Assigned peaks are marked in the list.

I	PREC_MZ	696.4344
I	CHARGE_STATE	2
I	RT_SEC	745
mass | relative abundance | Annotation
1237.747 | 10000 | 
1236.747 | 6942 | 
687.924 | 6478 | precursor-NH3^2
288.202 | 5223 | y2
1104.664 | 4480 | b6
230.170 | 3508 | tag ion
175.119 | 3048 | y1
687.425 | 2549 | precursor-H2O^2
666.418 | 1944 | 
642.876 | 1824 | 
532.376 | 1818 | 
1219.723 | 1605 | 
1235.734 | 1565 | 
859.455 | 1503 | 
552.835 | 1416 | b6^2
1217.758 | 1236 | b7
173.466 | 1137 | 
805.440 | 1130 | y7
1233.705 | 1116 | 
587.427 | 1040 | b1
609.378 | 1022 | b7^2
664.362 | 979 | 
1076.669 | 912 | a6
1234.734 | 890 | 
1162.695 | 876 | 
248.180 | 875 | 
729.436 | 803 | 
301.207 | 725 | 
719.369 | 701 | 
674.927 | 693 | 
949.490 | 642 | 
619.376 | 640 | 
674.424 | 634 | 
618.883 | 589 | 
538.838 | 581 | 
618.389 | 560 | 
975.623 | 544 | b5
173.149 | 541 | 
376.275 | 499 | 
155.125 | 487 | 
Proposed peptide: (tmt)-K(tmt)LTSSELR
Estimated confidence: 0.95
Alternative assignments: none
Modified residues: a TMT 6/10/11-plex tag on the N-terminus and a TMT 6/10/11-plex tag on K1
Elemental formula: C55[13C]8H112N14[15N]2O18
Precursor error: -0.5 ppm
Bond coverage: 4 of 7
From protein: Elongation factor 3 (CTHT_0030910, G0S468)
Position in protein: 1033-1040
Neutral mass: 1390.854 Da
Stretches of unproven order: L2-S5

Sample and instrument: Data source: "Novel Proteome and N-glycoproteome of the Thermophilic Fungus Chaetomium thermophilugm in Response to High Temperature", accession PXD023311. The sample analysed here came from Thermochaetoides thermophila. Sample conditions: strain: CGMCC 3.17990; material: mycelium; medium: CCM medium; time: 3 days growth; temperature: 30, 50 and 55 °C mixed in one TMT set; fraction: 18. The proteins were cleaved with trypsin. The mass spectrometer used was Q Exactive Plus, with HCD as the fragmentation method.